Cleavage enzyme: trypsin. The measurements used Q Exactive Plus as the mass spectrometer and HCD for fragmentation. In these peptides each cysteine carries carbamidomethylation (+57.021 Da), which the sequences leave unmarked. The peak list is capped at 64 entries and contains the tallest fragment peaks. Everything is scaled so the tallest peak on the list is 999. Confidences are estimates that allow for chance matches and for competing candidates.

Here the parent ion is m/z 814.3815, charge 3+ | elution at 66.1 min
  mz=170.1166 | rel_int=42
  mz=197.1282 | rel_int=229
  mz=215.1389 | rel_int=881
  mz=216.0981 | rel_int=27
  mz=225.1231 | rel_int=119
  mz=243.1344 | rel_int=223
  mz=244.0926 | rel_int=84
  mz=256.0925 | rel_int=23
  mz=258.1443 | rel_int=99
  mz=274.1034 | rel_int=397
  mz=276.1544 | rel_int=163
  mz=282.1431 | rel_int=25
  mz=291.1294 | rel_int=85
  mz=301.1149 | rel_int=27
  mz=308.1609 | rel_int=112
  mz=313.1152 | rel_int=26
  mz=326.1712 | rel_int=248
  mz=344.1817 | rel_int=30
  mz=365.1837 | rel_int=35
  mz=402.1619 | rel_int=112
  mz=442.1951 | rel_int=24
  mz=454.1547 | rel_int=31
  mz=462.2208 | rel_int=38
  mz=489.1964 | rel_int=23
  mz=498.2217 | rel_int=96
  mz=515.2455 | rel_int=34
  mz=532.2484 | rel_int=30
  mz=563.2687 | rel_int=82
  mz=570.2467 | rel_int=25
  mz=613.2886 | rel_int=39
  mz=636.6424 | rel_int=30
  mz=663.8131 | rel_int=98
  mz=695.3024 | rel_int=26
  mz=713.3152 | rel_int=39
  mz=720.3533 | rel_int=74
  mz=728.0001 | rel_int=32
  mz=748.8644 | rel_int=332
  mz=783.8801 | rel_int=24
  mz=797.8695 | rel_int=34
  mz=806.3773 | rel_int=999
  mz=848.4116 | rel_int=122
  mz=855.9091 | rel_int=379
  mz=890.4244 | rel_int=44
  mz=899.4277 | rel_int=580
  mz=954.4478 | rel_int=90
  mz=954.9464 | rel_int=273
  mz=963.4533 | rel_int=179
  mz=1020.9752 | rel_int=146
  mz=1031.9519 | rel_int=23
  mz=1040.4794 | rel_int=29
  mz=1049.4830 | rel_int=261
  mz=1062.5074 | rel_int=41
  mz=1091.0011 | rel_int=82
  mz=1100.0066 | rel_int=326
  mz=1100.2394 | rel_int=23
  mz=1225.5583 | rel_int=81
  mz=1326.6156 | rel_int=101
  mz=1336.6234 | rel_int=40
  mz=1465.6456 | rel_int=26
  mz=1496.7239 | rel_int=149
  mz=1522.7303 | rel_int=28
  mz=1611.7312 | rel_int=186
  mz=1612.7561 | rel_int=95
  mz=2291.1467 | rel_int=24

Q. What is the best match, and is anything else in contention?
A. EITGDQSVN[Deamidated]GITYVDRETGEEK
Certainty: firm

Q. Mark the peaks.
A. y2 at 276.1544, y4 at 462.2208, y5 at 563.2687, y7 at 848.4116, y9 at 1062.5074, y10 at 1225.5583, y10^2 at 613.2886, y11 at 1326.6156, y11^2 at 663.8131, y12^2 at 720.3533, y13 at 1496.7239, y13^2 at 748.8644, y14^2 at 806.3773, y15^2 at 855.9091, y16^2 at 899.4277, y18^2 at 1020.9752, y19^2 at 1049.4830, y20^2 at 1100.0066, b2 at 243.1344, b3 at 344.1817, y2-H2O at 258.1443, y14-NH3^2 at 797.8695, y16-H2O^2 at 890.4244, y17-H2O^2 at 954.4478, y17-NH3^2 at 954.9464, y19-H2O^2 at 1040.4794, y20-H2O^2 at 1091.0011, b2-H2O at 225.1231, b3-H2O at 326.1712, b5-H2O at 498.2217, b7-H2O at 713.3152, a2 at 215.1389, internal QS at 216.0981, internal DQ at 244.0926, internal TGD-H2O at 256.0925, internal TGD at 274.1034, internal GDQ at 301.1149, internal TGDQ at 402.1619

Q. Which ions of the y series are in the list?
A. y2, y4, y5, y7, y9, y10, y11, y12, y13, y14, y15, y16, y18, y19 and y20.

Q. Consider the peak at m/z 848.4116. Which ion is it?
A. At m/z 848.4116: y7, corresponding to the last 7 residues (RETGEEK), charge 1+.